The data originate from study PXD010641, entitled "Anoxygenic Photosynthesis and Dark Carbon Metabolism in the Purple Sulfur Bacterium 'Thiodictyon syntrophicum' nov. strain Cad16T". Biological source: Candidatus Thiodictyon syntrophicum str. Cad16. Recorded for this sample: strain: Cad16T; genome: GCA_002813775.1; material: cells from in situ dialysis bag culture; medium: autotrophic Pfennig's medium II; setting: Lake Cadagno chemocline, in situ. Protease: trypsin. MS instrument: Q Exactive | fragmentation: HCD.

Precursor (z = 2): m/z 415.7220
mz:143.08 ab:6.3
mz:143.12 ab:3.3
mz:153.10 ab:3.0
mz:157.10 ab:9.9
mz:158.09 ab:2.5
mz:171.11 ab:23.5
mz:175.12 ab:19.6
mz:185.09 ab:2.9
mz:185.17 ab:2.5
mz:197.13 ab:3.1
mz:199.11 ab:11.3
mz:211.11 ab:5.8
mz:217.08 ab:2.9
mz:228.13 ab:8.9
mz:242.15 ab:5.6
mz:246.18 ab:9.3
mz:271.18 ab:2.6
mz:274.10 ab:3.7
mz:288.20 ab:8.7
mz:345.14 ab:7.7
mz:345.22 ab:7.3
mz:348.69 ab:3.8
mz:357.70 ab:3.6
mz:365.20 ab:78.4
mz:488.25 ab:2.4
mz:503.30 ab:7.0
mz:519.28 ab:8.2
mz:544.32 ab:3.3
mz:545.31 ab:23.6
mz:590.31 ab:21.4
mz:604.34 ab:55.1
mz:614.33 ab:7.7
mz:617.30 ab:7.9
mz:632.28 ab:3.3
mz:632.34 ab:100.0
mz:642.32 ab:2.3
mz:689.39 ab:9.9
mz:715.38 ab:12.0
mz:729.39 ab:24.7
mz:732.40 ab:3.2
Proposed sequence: TPSEQLR [99%]
Molecular formula: C34H59N11O13; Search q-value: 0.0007; Protein match: Polyphosphate kinase (ppk, A0A2K8UET6); Observed mass: 829.429 Da
Matched peaks:
  157.10 int PS-CO
  158.09 y1-NH3
  171.11 a2
  175.12 y1
  185.09 int PS
  199.11 b2
  217.08 int SE
  242.15 int QL
  271.18 y2-NH3
  288.20 y2
  345.14 int SEQ
  365.20 y6²⁺
  545.31 y4
  614.33 y5-H2O
  632.34 y5
  729.39 y6
Likely also present: VQTSAGIR, 2+, precursor 416.24. Ions: b2 228.13, y3 345.22, y5 503.30, y6 604.34, y7 732.40